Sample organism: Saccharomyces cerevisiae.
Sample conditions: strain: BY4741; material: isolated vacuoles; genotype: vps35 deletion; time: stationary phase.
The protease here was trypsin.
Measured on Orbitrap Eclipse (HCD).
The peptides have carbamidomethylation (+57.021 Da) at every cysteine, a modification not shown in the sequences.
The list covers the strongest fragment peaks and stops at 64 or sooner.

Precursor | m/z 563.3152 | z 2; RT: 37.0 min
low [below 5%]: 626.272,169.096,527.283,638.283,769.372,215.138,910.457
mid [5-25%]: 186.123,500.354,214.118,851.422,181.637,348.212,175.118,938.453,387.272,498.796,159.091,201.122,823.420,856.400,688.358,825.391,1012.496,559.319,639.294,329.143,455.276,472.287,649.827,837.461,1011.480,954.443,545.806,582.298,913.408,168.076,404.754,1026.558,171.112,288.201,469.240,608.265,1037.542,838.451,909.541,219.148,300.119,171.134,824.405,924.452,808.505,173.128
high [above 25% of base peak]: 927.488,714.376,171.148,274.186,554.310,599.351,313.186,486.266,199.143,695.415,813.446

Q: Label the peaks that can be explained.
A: 175.118 y1; 274.186 y2; 486.266 y4; 599.351 y5; 714.376 y6; 813.446 y7; 927.488 y8; 1026.558 y9; 199.143 b2; 313.186 b3; 527.283 b5; 469.240 y4-NH3; 910.457 y8-NH3; 171.148 a2; 554.310 parent-H2O++; 186.123 internal VN-CO; 214.118 internal VN; 329.143 internal NVD

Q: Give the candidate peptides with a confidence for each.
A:
1) VVNVDLPDVR [0.99]

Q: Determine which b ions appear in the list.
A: b2, b3 and b5.